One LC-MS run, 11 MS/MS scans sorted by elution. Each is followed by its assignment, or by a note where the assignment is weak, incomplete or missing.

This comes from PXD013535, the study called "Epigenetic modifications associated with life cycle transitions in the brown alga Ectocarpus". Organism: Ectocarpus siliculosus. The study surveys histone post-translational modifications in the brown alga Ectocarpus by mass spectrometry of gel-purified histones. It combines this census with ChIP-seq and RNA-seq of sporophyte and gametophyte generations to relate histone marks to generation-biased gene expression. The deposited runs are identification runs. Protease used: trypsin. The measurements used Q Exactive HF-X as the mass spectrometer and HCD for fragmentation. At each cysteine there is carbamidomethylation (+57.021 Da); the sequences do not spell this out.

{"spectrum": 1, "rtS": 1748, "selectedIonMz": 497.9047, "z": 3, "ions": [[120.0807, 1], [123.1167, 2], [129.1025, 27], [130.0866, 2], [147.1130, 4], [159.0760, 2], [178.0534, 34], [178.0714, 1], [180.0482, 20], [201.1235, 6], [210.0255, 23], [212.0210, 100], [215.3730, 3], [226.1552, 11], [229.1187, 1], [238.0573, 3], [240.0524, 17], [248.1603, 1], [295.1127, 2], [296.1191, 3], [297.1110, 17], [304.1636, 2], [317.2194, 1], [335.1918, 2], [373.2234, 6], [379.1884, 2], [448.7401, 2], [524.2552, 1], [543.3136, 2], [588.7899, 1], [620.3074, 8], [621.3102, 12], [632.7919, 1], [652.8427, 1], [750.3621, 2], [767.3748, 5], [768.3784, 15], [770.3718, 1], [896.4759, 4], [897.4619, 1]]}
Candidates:
#1 DLTKDM[Oxidation]NDPEAVK (highly likely, 90%)
Modifications: oxidation on M6 | Formula: C61H102N16O25S | Error: -0.0 ppm | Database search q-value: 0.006 | Residues the ladder does not order: D1-L2, T3-D8, P9-E10, A11-V12
Matched peaks: y1 147.1130; y3 317.2194; y5 543.3136; b2 229.1187; y1-H2O 129.1025; y1-NH3 130.0866; b7-CH4SO 770.3718; a2 201.1235

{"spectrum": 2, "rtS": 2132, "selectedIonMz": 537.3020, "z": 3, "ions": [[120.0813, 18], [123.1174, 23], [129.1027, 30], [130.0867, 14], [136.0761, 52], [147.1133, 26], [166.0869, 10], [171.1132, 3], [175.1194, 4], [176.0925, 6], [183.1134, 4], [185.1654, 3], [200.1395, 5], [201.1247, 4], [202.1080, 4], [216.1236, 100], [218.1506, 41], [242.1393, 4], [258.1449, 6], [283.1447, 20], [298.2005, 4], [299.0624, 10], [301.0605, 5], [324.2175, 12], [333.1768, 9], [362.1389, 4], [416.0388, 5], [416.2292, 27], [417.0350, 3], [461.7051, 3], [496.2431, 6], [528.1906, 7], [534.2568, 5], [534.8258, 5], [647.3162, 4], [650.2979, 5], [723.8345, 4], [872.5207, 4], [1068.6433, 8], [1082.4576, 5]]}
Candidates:
#1 LGGGDAAPVAASPVKATK (about even, 60%)
#2 something else (about even, 40%)
Matched peaks: y1 147.1133; y9 872.5207; y11 1068.6433; y11²⁺ 534.8258; b2 171.1132; y1-H2O 129.1027; y1-NH3 130.0867; a3 200.1395

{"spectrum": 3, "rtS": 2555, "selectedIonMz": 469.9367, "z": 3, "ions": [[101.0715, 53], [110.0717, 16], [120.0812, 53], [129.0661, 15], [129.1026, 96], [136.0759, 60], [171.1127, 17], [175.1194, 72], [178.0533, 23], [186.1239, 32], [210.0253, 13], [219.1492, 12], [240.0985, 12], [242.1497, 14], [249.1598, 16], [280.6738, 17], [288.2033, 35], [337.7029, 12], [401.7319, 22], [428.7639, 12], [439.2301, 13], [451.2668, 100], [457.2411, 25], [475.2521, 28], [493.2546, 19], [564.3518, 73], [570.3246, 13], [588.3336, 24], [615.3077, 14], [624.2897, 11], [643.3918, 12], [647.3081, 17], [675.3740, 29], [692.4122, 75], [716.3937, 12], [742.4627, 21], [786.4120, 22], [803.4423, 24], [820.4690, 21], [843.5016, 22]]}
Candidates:
#1 GKTSTLQQLYIR (almost certain, 99%)
Modifications: none | Formula: C62H106N18O19 | Error: +0.1 ppm | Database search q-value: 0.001 | Residues the ladder does not order: G1-K2, T3-T5
Matched peaks: y1 175.1194; y2 288.2033; y3 451.2668; y4 564.3518; y5 692.4122; y6 820.4690; b2 186.1239; b5 475.2521; b6 588.3336; b7 716.3937; y6-NH3 803.4423; b5-H2O 457.2411; b6-H2O 570.3246; internal-LQ 242.1497; Q immonium 101.0715; Y immonium 136.0759

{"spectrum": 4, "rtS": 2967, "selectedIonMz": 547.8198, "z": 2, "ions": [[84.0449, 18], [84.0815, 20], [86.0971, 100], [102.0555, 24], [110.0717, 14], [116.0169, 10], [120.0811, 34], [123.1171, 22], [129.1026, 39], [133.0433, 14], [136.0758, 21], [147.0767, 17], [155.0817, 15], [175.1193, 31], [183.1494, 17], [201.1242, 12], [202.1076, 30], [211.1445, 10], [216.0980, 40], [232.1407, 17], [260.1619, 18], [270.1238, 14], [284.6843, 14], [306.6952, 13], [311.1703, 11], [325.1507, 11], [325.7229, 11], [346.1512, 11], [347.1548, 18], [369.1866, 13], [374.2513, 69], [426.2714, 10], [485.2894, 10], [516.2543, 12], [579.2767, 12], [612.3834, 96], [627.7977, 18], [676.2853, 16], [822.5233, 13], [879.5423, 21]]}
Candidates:
#1 TNGPIPIQVR (highly likely, 90%)
Modifications: none | Formula: C48H83N15O14 | Error: +0.6 ppm | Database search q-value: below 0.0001 | Residues the ladder does not order: T1-N2, P4-I5, P6-V9
Matched peaks: y1 175.1193; y5 612.3834; y5²⁺ 306.6952; y7 822.5233; y8 879.5423; b2 216.0980; Q-NH3 immonium 84.0449; L/I immonium 86.0971

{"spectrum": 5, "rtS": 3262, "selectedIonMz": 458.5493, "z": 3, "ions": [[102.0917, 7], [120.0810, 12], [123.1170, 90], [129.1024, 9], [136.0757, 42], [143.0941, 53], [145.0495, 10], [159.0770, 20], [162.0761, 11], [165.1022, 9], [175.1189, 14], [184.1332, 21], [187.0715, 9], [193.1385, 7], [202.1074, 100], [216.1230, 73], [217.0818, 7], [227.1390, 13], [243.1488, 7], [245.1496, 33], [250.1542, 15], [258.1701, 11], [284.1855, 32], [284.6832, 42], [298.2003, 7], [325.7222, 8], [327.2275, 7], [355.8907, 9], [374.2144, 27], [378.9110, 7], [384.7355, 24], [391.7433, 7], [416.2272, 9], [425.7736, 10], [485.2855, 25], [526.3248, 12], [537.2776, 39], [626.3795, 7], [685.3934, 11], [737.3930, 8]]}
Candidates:
#1 DASEYASLYAQR (highly likely, 90%)
Modifications: none | Formula: C59H88N16O22 | Error: +0.1 ppm | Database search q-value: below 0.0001 | Residues the ladder does not order: D1-A2, S3-A6, S7-L8, A10-Q11
Matched peaks: y1 175.1189; y3 374.2144; y4 537.2776; y6 737.3930; b2 187.0715; a2 159.0770; Y immonium 136.0757

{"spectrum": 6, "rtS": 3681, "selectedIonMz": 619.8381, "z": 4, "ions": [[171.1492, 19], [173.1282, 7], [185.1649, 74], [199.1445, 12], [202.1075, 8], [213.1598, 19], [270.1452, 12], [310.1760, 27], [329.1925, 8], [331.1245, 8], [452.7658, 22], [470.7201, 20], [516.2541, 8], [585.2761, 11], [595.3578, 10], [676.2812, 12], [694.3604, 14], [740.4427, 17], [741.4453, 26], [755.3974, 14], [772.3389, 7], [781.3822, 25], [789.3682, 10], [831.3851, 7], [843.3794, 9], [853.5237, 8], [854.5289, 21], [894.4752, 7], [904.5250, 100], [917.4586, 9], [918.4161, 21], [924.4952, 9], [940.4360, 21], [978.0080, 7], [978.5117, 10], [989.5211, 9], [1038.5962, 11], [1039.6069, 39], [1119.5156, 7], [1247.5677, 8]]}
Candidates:
#1 VISSIEGKDTVSDQLPLIRDYK (about even, 60%)
#2 something else (about even, 40%)
Matched peaks: y2 310.1760; y7 904.5250; y7²⁺ 452.7658; y16²⁺ 924.4952; y20³⁺ 755.3974; b2 213.1598; a2 185.1649; internal-SDQ 331.1245; internal-PLIRD 595.3578

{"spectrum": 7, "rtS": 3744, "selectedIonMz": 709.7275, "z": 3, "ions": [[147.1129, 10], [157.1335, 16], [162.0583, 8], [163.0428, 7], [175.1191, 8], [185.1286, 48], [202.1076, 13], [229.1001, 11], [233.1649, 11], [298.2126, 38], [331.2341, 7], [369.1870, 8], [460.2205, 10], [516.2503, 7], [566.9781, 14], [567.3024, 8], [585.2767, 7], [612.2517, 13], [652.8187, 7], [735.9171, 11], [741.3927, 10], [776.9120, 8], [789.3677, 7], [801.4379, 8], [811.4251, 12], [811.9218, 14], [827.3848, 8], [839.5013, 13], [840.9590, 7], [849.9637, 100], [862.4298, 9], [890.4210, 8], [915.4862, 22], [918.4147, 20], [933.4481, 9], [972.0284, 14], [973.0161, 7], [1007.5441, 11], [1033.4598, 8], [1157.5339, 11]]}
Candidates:
#1 IALMPMLQAEEDRKAVLAK (highly likely, 90%)
Modifications: none | Formula: C93H163N25O27S2 | Error: +0.7 ppm | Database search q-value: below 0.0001 | Residues the ladder does not order: L7-V16, L17-A18
Matched peaks: y1 147.1129; y3 331.2341; y13²⁺ 735.9171; y14²⁺ 801.4379; y15²⁺ 849.9637; y16²⁺ 915.4862; y17²⁺ 972.0284; y18²⁺ 1007.5441; b2 185.1286; b3 298.2126; y15-H2O²⁺ 840.9590; a2 157.1335; internal-MP 229.1001

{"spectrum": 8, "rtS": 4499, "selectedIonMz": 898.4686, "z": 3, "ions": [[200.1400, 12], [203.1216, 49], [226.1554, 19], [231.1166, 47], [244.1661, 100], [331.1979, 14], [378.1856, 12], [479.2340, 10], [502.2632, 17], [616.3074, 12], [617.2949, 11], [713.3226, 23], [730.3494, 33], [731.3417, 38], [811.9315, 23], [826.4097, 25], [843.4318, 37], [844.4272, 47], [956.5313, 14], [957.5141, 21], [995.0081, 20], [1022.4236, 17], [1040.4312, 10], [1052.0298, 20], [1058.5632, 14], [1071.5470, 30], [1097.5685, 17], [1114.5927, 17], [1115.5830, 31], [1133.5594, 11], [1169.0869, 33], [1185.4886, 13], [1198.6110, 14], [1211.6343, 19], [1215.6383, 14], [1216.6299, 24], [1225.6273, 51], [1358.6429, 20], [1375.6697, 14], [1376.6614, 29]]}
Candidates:
#1 NIVDASSLRDIREASVFDNYALPK (highly likely, 90%)
Modifications: none | Formula: C118H189N33O39 | Error: +0.7 ppm | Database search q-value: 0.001 | Residues the ladder does not order: N1-D10, I11-D18, P23-K24
Matched peaks: y2 244.1661; y14²⁺ 811.9315; b10 1071.5470; b18²⁺ 995.0081; b19²⁺ 1052.0298; b20²⁺ 1133.5594; b21²⁺ 1169.0869; b22²⁺ 1225.6273; y2-H2O 226.1554; a2 200.1400
Probable second peptide in the scan: MVFTSSADGGSYICTGTLLNNGNSPK, 3+, precursor 897.75. Ions: b2 231.1166; y3 331.1979; b3 378.1856; b4 479.2340; y5 502.2632; y6 616.3074; y7 730.3494; y8 843.4318; b11 1040.4312; y11 1114.5927; y12 1215.6383; y13 1375.6697

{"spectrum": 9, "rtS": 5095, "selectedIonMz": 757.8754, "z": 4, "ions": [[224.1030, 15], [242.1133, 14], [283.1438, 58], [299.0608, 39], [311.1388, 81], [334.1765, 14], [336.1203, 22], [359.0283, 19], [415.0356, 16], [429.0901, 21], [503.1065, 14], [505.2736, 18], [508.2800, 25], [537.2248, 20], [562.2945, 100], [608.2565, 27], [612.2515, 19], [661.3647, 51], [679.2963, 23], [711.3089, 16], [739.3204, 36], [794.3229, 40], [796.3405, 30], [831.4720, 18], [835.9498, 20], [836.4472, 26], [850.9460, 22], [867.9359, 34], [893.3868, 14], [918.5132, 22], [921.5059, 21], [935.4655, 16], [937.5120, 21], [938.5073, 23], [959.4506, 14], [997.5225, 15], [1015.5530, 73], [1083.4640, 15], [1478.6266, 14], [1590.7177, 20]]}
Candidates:
#1 YFIPADGDDPSHPNVFQLPSGLVGSGSVR (highly likely, 90%)
Modifications: none | Formula: C136H202N36O43 | Error: -0.1 ppm | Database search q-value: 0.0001 | Residues the ladder does not order: Y1-F2, I3-L18, P19-S20, G21-L22, S25-R29
Matched peaks: y5 505.2736; y6 562.2945; y7 661.3647; y9 831.4720; y11 1015.5530; y11²⁺ 508.2800; b2 311.1388; a2 283.1438; internal-PSG-H2O 224.1030; internal-PSG 242.1133

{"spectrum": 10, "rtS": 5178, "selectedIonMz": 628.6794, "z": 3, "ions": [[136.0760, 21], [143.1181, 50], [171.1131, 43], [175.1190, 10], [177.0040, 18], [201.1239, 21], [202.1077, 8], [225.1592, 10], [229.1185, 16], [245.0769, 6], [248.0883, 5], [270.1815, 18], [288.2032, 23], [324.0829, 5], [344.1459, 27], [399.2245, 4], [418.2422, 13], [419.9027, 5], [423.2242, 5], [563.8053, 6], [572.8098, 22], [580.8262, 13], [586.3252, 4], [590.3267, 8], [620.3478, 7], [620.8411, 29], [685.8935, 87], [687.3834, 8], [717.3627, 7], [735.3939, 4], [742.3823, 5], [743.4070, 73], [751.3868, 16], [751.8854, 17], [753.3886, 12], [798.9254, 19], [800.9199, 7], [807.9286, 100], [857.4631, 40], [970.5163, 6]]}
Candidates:
#1 GLVEDIPPLDRYLDRL (highly likely, 90%)
Modifications: none | Formula: C85H138N22O26 | Error: +0.6 ppm | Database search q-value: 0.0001 | Residues the ladder does not order: G1-L2, I6-P7, P8-D10, R11-D14, R15-L16
Matched peaks: y2 288.2032; y6²⁺ 418.2422; y9²⁺ 580.8262; y11²⁺ 685.8935; y12²⁺ 743.4070; y13²⁺ 807.9286; y14²⁺ 857.4631; b2 171.1131; b3 270.1815; b4 399.2245; b14²⁺ 798.9254; y10-H2O²⁺ 620.3478; y10-NH3²⁺ 620.8411; a2 143.1181; internal-VE-CO 201.1239; internal-VE 229.1185; internal-ED 245.0769; internal-VED 344.1459; internal-DIPP 423.2242; Y immonium 136.0760

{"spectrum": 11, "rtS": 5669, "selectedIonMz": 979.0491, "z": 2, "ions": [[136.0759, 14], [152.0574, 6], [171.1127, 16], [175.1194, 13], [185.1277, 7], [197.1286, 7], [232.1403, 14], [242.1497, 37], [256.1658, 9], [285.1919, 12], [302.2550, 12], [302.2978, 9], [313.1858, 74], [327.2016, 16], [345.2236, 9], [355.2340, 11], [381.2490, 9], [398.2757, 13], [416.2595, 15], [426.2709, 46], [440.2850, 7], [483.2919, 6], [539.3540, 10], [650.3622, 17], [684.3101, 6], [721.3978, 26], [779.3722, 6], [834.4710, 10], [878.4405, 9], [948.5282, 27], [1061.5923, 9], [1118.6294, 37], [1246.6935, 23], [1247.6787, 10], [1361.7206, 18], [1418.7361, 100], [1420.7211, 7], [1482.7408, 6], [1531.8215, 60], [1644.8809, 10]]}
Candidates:
#1 AVAAILGDQGINIASFALGR (almost certain, 99%)
Modifications: none | Formula: C87H145N25O26 | Error: +2.2 ppm | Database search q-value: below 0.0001 | Residues the ladder does not order: A1-V2, G10-I11, N12-I13, S15-F16
Matched peaks: y1 175.1194; y2 232.1403; y3 345.2236; y4 416.2595; y6 650.3622; y7 721.3978; y9 948.5282; y11 1118.6294; y12 1246.6935; y13 1361.7206; y14 1418.7361; y15 1531.8215; b2 171.1127; b3 242.1497; b4 313.1858; b5 426.2709; b6 539.3540; a4 285.1919; a5 398.2757; internal-AI 185.1277; internal-AAI 256.1658; internal-VAAI 355.2340